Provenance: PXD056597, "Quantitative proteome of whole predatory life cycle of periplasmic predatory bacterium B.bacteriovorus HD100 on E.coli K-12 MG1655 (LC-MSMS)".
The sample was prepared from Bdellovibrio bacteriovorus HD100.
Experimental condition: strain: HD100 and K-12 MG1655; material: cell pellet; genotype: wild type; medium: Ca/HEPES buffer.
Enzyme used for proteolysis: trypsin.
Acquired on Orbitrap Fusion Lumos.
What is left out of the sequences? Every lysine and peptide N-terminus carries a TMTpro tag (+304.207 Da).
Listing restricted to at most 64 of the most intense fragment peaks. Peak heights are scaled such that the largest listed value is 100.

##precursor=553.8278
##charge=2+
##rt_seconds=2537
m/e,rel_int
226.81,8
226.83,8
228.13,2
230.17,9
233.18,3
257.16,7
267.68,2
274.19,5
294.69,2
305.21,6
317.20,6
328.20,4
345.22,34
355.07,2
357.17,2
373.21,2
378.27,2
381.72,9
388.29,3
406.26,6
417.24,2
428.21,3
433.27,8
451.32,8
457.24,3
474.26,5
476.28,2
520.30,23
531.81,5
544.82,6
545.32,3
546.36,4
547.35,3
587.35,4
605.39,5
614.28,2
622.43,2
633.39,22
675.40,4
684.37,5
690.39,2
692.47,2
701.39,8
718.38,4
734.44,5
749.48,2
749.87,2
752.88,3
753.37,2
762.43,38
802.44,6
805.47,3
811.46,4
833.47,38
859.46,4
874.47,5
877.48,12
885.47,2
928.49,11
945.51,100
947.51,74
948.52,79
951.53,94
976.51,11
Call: TNLEAVR
Probability correct: 0.99
Modifications: only the fixed ones; Matched intensity: 32%; Protein's organism: Bdellovibrio bacteriovorus; Neutral mass: 1105.641 Da
Fragment assignments: y2 +VR 274.19; y3 +A 345.22; y4 +E 474.26; y5 +L 587.35; y6 +N 701.39; b1 +T 406.26; b2 +N 520.30; b3 +L 633.39; b4 +E 762.43; b5 +A 833.47; y2-NH3 257.16; y3-NH3 328.20; y4-NH3 457.24; y6-NH3 684.37; a1 378.27; a3 605.39; a4 734.44; a5 805.47; p-H2O++ 544.82; p-NH3++ 545.32; int. NLE 357.17; int. NLEA 428.21; tag ion 305.21